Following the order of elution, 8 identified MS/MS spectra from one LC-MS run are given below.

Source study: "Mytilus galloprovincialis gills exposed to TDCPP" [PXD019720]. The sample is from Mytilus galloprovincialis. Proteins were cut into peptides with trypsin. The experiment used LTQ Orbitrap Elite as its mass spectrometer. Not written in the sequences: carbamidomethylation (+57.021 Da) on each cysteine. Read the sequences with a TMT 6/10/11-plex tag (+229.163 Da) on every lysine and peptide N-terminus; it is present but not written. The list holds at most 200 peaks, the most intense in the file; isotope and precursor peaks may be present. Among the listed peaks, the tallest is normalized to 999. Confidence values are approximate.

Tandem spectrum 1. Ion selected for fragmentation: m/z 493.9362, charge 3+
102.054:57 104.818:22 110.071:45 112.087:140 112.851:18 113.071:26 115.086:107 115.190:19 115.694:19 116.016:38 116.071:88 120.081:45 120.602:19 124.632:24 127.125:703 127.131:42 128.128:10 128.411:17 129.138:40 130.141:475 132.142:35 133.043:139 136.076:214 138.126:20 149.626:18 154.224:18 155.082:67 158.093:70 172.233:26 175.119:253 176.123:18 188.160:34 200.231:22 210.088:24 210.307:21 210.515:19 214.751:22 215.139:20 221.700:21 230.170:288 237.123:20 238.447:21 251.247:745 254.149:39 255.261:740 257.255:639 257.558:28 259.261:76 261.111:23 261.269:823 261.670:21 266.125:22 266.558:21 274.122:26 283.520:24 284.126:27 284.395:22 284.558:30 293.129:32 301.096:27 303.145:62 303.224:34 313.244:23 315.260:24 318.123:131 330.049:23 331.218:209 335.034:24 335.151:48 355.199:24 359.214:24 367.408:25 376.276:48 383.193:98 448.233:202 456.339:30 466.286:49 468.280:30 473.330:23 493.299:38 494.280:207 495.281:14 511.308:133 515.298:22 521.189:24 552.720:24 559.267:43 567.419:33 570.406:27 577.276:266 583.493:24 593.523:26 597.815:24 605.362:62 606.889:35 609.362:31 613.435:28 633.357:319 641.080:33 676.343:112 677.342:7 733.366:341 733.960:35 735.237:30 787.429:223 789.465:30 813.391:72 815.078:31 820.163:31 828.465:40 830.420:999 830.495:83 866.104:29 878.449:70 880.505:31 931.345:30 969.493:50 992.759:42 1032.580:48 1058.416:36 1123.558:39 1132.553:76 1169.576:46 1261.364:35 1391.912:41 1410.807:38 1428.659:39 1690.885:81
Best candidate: TYRPGVELCR [secure]
Peak annotations: y1 (175.119); y2 (335.151); y3 (448.233); y4 (577.276); y5 (676.343); y6 (733.366); y7 (830.420); b1 (331.218); y1-17 (158.093); y2-17 (318.123); y4-18 (559.267); y7-17 (813.391); y8-17 (969.493); y9-17 (1132.553); b3-17 (633.357); b5-17 (787.429); a1 (303.224); a2 (466.286); int. PGV (254.149); int. PGVE (383.193); imm(E) (102.054); imm(R-17) (112.087); imm(C(cam)) (133.043); imm(Y) (136.076); whole tag (230.170); tag reporter (127.125); tag reporter (127.131); tag reporter (128.128); tag reporter (129.138); tag reporter (130.141); y1 13C (176.123); y5 13C (677.342)

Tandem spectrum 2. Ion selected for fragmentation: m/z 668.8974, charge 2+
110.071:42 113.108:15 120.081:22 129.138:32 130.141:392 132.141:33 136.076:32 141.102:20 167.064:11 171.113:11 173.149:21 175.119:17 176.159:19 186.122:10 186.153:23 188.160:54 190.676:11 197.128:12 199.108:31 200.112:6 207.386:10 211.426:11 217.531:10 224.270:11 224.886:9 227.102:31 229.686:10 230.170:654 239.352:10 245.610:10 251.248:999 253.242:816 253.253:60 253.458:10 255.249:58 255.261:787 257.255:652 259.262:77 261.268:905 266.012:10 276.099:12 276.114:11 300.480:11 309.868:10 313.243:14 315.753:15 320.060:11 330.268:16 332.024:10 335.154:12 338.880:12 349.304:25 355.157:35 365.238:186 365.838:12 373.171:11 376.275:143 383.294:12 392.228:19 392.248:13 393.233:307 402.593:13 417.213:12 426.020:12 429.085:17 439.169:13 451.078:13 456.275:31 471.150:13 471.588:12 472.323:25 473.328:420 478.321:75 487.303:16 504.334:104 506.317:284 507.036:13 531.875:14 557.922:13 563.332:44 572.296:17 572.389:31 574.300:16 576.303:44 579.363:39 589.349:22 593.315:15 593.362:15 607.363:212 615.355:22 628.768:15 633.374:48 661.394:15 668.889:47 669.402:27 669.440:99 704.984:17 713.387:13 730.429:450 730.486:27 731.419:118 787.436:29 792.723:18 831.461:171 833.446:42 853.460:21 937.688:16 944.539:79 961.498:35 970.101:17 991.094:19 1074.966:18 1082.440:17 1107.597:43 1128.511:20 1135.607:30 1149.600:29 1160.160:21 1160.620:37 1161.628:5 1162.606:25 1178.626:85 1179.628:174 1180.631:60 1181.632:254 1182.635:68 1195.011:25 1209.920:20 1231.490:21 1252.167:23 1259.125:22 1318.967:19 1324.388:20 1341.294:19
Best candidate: YLTPEQK [secure]
Peak annotations: y1 (376.275); y2 (504.334); y3 (633.374); y4 (730.429); b1 (393.233); b2 (506.317); b3 (607.363); y2-17 (487.303); b3-18 (589.349); a1 (365.238); a2 (478.321); imm(Y) (136.076); whole tag (230.170); tag reporter (129.138); tag reporter (130.141)

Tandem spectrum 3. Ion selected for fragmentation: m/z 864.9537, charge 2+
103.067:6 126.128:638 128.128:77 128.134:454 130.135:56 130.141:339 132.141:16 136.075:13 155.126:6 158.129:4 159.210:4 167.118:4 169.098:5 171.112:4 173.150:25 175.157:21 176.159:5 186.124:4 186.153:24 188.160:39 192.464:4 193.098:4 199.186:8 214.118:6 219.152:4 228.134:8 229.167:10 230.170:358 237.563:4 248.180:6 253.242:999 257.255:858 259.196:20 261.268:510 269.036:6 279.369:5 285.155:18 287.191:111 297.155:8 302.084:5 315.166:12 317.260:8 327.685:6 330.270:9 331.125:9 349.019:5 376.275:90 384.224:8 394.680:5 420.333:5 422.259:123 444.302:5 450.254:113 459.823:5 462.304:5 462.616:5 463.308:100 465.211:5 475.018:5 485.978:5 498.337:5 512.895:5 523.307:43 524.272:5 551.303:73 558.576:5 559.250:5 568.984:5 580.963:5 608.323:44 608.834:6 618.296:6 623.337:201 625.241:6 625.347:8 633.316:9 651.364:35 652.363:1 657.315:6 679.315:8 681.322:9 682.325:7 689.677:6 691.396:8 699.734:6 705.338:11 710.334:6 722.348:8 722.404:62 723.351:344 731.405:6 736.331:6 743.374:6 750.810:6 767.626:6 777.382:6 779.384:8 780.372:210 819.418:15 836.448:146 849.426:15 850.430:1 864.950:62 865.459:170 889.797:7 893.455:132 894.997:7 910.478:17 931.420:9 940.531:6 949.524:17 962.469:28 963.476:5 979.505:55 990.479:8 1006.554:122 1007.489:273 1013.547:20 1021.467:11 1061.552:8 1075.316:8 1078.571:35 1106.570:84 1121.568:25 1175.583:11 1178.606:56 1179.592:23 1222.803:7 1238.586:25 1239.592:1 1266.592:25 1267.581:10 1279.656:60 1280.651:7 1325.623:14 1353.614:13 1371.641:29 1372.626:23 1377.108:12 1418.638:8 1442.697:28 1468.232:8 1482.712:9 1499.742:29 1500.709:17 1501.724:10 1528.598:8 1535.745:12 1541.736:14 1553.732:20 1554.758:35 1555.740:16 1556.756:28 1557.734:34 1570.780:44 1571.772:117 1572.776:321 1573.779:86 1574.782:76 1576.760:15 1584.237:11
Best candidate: GYTGDGINVCSK [secure]
Peak annotations: y1 (376.275); y2 (463.308); y3 (623.337); y4 (722.404); y5 (836.448); y6 (949.524); y7 (1006.554); y8 (1121.568); y9 (1178.606); y10 (1279.656); y11 (1442.697); b1 (287.191); b2 (450.254); b3 (551.303); b4 (608.323); b5 (723.351); b6 (780.372); b7 (893.455); b8 (1007.489); b9 (1106.570); b10 (1266.592); b11 (1353.614); y5-17 (819.418); b5-18 (705.338); b8-17 (990.479); a1 (259.196); a2 (422.259); a3 (523.307); a7 (865.459); a8 (979.505); a9 (1078.571); precursor^2+ (864.950); int. GIN (285.155); int. TGDG (331.125); int. GINV (384.224); imm(Y) (136.075); whole tag (230.170); tag reporter (126.128); tag reporter (128.128); tag reporter (128.134); tag reporter (130.135); tag reporter (130.141); y10 13C (1280.651)

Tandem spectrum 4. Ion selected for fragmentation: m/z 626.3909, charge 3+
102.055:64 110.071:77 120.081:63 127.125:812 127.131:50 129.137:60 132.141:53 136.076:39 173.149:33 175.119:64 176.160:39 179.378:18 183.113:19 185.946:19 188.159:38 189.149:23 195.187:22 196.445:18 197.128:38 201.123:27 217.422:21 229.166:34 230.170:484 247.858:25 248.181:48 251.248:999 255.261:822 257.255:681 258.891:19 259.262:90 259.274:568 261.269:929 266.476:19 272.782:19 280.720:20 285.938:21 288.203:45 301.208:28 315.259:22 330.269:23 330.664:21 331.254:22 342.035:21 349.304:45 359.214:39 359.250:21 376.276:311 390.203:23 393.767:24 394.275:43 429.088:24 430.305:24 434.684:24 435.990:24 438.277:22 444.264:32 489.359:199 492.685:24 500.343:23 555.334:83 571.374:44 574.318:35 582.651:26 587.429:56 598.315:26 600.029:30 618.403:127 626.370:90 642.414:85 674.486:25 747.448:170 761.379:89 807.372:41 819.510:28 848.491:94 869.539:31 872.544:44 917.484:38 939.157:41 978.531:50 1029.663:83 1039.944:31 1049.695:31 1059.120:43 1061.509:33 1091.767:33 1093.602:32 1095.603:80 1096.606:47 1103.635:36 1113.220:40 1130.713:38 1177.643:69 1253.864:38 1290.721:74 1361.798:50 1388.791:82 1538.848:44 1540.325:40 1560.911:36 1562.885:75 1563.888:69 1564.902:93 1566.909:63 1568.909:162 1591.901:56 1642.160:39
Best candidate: KISTEIEELK [probable]
Peak annotations: y1 (376.276); y2 (489.359); y3 (618.403); y4 (747.448); y8 (1177.643); y9 (1290.721); b1 (587.429); b3^2+ (394.275); b6 (1130.713); b8 (1388.791); y1-17 (359.250); imm(E) (102.055); whole tag (230.170); tag reporter (127.125); tag reporter (127.131); tag reporter (129.137)

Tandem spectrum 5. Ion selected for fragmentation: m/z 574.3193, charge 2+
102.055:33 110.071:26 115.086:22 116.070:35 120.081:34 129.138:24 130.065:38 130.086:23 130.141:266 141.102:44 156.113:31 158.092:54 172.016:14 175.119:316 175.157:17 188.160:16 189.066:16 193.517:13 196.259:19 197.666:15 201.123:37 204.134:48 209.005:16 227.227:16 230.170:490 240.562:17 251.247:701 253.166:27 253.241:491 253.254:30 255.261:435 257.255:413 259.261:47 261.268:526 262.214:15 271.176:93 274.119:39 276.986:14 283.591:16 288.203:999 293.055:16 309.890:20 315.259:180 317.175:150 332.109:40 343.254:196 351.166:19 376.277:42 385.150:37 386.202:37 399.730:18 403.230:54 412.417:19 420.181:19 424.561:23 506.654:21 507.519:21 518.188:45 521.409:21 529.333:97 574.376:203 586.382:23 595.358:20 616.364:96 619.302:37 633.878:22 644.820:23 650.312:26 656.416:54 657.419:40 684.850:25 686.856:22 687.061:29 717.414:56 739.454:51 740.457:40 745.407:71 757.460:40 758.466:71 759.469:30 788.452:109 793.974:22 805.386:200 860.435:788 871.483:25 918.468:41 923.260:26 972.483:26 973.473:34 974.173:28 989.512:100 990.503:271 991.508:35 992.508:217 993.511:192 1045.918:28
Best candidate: IWSEDIR [secure]
Peak annotations: y1 (175.119); y2 (288.203); y3 (403.230); y5 (619.302); y6 (805.386); b1 (343.254); b2 (529.333); b3 (616.364); b4 (745.407); b5 (860.435); y1-17 (158.092); y2-17 (271.176); y3-17 (386.202); a1 (315.259); a4 (717.414); int. SED (332.109); int. WSED (518.188); imm(E) (102.055); whole tag (230.170); tag reporter (129.138); tag reporter (130.141)

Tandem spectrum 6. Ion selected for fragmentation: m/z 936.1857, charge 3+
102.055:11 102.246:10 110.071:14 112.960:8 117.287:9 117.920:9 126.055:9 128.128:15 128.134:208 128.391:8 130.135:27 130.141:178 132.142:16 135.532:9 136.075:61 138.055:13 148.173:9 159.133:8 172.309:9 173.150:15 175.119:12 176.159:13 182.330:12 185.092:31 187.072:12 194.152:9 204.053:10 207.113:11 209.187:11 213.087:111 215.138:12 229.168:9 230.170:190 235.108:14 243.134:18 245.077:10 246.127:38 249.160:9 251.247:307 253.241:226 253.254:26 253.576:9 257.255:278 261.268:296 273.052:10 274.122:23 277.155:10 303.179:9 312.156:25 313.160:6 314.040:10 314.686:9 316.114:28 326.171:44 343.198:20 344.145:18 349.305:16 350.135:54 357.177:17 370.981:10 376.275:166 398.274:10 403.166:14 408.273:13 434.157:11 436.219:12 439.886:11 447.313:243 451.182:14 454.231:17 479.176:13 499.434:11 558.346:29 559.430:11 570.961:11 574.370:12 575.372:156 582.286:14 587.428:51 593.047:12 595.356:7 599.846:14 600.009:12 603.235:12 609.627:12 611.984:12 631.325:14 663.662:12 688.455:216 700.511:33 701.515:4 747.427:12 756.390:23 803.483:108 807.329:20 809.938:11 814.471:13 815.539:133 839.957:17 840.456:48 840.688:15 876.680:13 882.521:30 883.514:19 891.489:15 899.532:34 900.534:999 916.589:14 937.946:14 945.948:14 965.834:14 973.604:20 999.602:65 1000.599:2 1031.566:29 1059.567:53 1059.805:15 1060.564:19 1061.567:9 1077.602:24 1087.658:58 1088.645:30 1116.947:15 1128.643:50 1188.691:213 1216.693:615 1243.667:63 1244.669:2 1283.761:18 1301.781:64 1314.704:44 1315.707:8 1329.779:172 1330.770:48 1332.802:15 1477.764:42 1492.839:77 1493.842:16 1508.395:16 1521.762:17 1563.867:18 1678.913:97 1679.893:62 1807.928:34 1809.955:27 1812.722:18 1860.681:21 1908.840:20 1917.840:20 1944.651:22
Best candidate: KLDTGNEIYADEVPDLQAK [secure]
Peak annotations: y1 (376.275); y2 (447.313); y3 (575.372); y4 (688.455); y5 (803.483); y6 (900.534); y7 (999.602); y8 (1128.643); y9 (1243.667); y10 (1314.704); y11 (1477.764); b1 (587.428); b2 (700.511); b3 (815.539); b3^2+ (408.273); b4 (916.589); b5 (973.604); b6 (1087.658); b7 (1216.693); b8 (1329.779); b9 (1492.839); b10 (1563.867); b11 (1678.913); b11^2+ (839.957); b12 (1807.928); y3-17 (558.346); y6-18 (882.521); b7-18^2+ (599.846); a1 (559.430); a7 (1188.691); a8 (1301.781); int. PD-28 (185.092); int. AD (187.072); int. YA-28 (207.113); int. PD (213.087); int. EI-28 (215.138); int. YA (235.108); int. EI (243.134); int. DE (245.077); int. IY-28 (249.160); int. IY (277.155); int. VPD (312.156); int. ADE (316.114); int. EVP (326.171); int. DEV (344.145); int. YAD (350.135); int. NEI (357.177); int. PDLQ (454.231); int. YADE (479.176); imm(E) (102.055); imm(Y) (136.075); whole tag (230.170); tag reporter (128.128); tag reporter (128.134); tag reporter (130.135); tag reporter (130.141); int. VPD 13C (313.160); b2 13C (701.515); y7 13C (1000.599); y9 13C (1244.669); y10 13C (1315.707); b9 13C (1493.842)

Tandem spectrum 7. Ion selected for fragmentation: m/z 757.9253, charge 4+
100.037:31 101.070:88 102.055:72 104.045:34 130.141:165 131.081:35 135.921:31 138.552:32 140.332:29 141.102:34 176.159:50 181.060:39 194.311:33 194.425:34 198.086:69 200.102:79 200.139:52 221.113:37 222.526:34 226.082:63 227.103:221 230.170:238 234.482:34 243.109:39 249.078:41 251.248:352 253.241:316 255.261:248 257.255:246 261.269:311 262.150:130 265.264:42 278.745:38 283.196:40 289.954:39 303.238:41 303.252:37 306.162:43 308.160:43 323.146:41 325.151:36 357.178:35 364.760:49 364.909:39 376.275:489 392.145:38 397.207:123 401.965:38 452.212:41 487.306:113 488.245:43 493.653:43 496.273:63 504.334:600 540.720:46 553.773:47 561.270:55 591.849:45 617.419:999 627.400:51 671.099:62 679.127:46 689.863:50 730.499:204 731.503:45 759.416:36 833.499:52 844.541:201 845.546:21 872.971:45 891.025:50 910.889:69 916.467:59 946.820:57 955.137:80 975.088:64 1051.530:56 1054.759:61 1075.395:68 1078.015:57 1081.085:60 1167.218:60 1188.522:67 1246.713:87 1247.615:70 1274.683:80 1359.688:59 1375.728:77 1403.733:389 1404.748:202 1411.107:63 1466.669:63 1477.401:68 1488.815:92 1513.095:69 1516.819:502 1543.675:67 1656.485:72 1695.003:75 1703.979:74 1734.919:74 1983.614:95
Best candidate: ESDKDIGAELPEVGSAQNILQK [probable]
Peak annotations: y1 (376.275); y2 (504.334); y3 (617.419); y4 (730.499); y5 (844.541); b3 (561.270); b8 (1274.683); b9 (1403.733); b10 (1516.819); y2-17 (487.306); a10 (1488.815); int. DIGA (357.178); imm(Q) (101.070); imm(E) (102.055); whole tag (230.170); tag reporter (130.141); y4 13C (731.503); y5 13C (845.546); b9 13C (1404.748)

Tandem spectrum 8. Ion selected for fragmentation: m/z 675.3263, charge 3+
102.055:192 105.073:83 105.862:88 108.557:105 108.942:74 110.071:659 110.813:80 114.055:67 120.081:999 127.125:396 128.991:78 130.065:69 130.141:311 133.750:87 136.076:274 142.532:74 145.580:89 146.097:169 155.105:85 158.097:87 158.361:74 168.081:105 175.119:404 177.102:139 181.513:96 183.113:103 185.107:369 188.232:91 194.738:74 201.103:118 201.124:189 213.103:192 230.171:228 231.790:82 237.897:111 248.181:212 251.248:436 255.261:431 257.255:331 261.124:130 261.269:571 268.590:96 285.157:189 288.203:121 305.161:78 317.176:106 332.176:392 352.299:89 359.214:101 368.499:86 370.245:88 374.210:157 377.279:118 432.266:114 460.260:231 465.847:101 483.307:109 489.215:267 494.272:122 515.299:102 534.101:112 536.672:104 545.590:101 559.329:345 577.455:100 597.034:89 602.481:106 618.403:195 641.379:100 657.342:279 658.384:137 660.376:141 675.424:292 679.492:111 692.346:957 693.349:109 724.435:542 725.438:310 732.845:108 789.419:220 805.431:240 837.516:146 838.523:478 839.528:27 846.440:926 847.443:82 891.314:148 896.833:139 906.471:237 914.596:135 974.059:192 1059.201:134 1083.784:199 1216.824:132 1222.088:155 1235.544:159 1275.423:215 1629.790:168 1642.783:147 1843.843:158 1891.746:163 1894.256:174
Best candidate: ETVTEGFENMYTAFR [secure]
Peak annotations: y1 (175.119); y4 (494.272); y5 (657.342); y10 (1235.544); y12^3+ (489.215); b1 (359.214); b2 (460.260); b3 (559.329); b4 (660.376); b5 (789.419); b6 (846.440); y2-17 (305.161); a2 (432.266); imm(E) (102.055); imm(F) (120.081); imm(Y) (136.076); whole tag (230.171); tag reporter (127.125); tag reporter (130.141); b6 13C (847.443)